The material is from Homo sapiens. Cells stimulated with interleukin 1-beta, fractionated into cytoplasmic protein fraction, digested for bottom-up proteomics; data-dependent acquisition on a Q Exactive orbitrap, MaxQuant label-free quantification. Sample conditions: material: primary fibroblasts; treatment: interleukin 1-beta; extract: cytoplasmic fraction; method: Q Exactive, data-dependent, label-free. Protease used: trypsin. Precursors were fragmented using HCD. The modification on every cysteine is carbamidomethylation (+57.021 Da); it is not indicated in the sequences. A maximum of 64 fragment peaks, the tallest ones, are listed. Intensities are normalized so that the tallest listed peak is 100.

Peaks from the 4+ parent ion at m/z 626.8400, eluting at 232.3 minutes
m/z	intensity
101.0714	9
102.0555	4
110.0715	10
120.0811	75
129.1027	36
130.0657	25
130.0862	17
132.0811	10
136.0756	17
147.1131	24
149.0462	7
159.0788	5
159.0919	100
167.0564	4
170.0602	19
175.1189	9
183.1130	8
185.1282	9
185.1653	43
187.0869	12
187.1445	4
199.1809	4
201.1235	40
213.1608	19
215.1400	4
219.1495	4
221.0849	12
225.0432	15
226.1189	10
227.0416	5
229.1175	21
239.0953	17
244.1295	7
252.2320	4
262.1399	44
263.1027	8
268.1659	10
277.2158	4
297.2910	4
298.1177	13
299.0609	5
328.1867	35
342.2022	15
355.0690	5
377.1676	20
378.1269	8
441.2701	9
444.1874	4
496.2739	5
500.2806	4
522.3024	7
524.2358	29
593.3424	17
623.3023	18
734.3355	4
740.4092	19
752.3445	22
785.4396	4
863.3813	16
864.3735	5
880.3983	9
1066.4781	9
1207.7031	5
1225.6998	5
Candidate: VLDIIATINKGSIVWQEVFDDK picked at isotope +1 0.80; else VLDIIATIN[Deamidated]KGSIVWQEVFDDK 0.10
Either deamidation, or the instrument picked a heavier isotope.
Organism: Homo sapiens | Neutral mass: 2503.331 Da (M+1 peak)
Peak assignments (first sequence):
101.0714	9	imm Q
102.0555	4	imm E
110.0715	10	none
120.0811	75	imm F
129.1027	36	y1-H2O
130.0657	25	none
130.0862	17	y1-NH3
132.0811	10	none
136.0756	17	none
147.1131	24	y1
149.0462	7	none
159.0788	5	none
159.0919	100	imm W
167.0564	4	none
170.0602	19	none
175.1189	9	none
183.1130	8	int SI-H2O
185.1282	9	int IA
185.1653	43	a2
187.0869	12	none
187.1445	4	int TI-CO
199.1809	4	none
201.1235	40	int SI
213.1608	19	b2
215.1400	4	int TI
219.1495	4	none
221.0849	12	none
225.0432	15	none
226.1189	10	none
227.0416	5	none
229.1175	21	int LD
239.0953	17	none
244.1295	7	y2-H2O
252.2320	4	none
262.1399	44	y2
263.1027	8	int FD
268.1659	10	none
277.2158	4	none
297.2910	4	none
298.1177	13	none
299.0609	5	none
328.1867	35	b3
342.2022	15	int LDI
355.0690	5	none
377.1676	20	y3
378.1269	8	int FDD
441.2701	9	b4
444.1874	4	int WQE
496.2739	5	none
500.2806	4	none
522.3024	7	none
524.2358	29	y4
593.3424	17	none
623.3023	18	y5
734.3355	4	y6-H2O
740.4092	19	none
752.3445	22	y6
785.4396	4	none
863.3813	16	y7-NH3
864.3735	5	none
880.3983	9	y7
1066.4781	9	y8
1207.7031	5	b12-H2O
1225.6998	5	b12